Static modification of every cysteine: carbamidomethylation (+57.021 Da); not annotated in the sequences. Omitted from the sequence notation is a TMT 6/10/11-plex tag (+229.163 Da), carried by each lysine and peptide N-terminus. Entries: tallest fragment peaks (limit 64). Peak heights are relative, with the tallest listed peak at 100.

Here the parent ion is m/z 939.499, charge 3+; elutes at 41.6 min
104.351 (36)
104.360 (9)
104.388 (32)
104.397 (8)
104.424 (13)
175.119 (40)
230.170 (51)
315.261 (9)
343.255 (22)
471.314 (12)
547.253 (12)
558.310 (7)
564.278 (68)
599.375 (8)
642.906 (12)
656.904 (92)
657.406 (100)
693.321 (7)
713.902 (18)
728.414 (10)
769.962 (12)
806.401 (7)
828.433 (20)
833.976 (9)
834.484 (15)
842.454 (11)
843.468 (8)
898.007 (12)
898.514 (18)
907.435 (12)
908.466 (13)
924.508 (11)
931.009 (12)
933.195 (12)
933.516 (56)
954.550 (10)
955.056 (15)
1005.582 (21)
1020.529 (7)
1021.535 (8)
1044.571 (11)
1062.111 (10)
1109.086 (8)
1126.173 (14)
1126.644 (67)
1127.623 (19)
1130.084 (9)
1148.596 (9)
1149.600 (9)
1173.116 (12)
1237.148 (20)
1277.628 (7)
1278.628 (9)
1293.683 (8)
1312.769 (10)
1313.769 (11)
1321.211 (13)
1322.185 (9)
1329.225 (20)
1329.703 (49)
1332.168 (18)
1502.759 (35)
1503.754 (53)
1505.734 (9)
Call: AAGEPIKEGDNDYFTCITK - 60%
Observed mass: 2815.475 Da
Ion assignments: 230.170 cleaved tag; 828.433 b12^2; 713.902 b10^2; 1130.084 y15^2; 1505.734 y10; 558.310 b4
Probable co-eluting peptide: LQQENLKPQEQLTLEPYER [z=3] - 175.119 y1; 471.314 b2; 564.278 y4; 599.375 b3; 693.321 y5; 728.414 b4; 806.401 y6; 842.454 b5; 1148.596 y9; 1502.759 y12

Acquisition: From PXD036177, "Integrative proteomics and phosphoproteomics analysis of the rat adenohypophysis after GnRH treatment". The specimen is from Rattus norvegicus. Experimental condition: material: adenohypophysis; multiplexed conditions: negative control and GnRH (gonadorelin) treated. Proteins were digested with trypsin. The fragmentation method was HCD, and the measurements were made on Q Exactive HF.